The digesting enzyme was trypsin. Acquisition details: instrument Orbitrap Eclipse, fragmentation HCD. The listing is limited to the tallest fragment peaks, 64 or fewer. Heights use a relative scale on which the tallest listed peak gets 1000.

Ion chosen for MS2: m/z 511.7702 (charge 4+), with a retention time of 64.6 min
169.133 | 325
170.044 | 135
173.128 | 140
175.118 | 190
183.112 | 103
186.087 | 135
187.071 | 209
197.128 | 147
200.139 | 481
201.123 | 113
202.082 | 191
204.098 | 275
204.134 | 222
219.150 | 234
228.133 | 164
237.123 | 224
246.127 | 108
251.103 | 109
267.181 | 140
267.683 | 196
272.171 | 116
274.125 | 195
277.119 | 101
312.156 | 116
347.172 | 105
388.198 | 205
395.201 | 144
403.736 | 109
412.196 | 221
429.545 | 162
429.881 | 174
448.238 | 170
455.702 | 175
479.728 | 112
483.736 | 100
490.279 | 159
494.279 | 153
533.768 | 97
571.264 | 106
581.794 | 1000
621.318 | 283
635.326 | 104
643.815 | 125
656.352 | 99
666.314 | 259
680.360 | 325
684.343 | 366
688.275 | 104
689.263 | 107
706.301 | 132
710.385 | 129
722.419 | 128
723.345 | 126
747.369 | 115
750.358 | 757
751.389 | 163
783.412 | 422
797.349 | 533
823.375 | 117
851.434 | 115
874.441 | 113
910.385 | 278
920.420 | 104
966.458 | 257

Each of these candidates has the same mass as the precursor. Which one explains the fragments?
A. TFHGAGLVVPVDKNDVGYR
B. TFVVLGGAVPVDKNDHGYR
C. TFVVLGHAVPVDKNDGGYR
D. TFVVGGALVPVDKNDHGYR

Candidate A: TFHGAGLVVPVDKNDVGYR. Match counts for b and y ions: 13 for A, 2 for B, 2 for C and 2 for D.

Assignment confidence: confident, 99%
Annotated peaks:
ion	m/z
y10(2+)	581.79
b8	783.41
b7	684.34
y8	966.46
y10(3+)	388.20
y1	175.12
b10(2+)	490.28
y4	494.28
y3	395.20
int. GAG	186.09
y6	723.35
int. PVD	312.16
y7	851.43
b6	571.26
y8(2+)	483.74
a7	656.35